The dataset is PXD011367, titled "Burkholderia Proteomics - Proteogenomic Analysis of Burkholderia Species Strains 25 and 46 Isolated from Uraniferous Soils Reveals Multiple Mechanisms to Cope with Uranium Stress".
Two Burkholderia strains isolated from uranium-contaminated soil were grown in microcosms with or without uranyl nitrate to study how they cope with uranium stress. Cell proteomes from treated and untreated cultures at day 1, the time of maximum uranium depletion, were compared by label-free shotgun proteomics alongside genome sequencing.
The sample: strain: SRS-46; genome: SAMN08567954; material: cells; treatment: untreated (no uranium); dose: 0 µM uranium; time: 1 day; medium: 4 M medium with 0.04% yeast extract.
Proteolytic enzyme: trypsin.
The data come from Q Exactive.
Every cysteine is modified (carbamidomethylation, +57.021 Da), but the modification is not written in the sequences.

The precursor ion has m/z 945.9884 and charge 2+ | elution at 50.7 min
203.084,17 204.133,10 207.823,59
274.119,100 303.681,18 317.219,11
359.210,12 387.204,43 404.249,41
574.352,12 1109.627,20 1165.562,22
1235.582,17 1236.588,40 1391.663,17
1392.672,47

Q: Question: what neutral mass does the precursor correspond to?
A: In daltons, 1889.962, from (m/z − 1.00728) × 2.

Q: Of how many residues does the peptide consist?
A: Residue count: 19.

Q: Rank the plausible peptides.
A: AMALLGVADSQMEAVSLGK
How sure: confident, 99%

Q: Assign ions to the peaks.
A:
  204.133 y2
  317.219 y3
  404.249 y4
  574.352 y6
  1235.582 y12
  1391.663 y14
  203.084 b2
  274.119 b3
  387.204 b4
  359.210 a4

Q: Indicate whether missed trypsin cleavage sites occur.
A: None were missed.